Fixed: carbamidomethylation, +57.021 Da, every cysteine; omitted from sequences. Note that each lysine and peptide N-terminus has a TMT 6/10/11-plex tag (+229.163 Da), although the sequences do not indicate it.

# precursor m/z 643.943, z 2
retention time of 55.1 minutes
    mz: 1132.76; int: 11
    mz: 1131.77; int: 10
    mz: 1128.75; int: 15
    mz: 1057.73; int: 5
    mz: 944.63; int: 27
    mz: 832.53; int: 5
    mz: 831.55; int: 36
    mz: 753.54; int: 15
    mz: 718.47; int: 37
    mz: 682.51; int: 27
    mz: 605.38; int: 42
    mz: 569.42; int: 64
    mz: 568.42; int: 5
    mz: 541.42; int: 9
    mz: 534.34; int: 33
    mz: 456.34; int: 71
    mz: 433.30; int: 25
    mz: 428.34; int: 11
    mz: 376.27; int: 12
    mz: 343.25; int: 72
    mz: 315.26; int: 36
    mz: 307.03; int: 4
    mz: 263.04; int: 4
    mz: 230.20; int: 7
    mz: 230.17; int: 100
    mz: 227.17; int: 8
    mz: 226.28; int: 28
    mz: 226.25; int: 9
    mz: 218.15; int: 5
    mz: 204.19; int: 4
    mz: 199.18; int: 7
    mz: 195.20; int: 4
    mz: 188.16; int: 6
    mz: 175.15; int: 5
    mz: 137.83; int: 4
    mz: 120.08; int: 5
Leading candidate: LLLIATGK
P(correct): 99%
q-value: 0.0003; Protein: Anillin (ANLN, Q9NQW6); Position in protein: 762-769; Organism: Homo sapiens; Precursor neutral mass: 1285.871 Da
Identified fragments:
cleaved tag	230.17
b1	343.25
b2	456.34
b3	569.42
y4	605.38
y5	718.47
y6	831.55
a1	315.26
y3	534.34
b4	682.51
y7	944.63
y2	433.30
b5	753.54
y1	376.27
a2	428.34
a3	541.42
internal LL	227.17
internal LL-CO	199.18

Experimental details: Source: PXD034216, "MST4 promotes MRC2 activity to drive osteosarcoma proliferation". Sample organism: Homo sapiens. Sample details: strain: SaOS-2; material: osteosarcoma cells; tmt mix: MST4 overexpression and empty vector control, three replicates each. Proteolysis was carried out with trypsin. Measured on Orbitrap Fusion (HCD).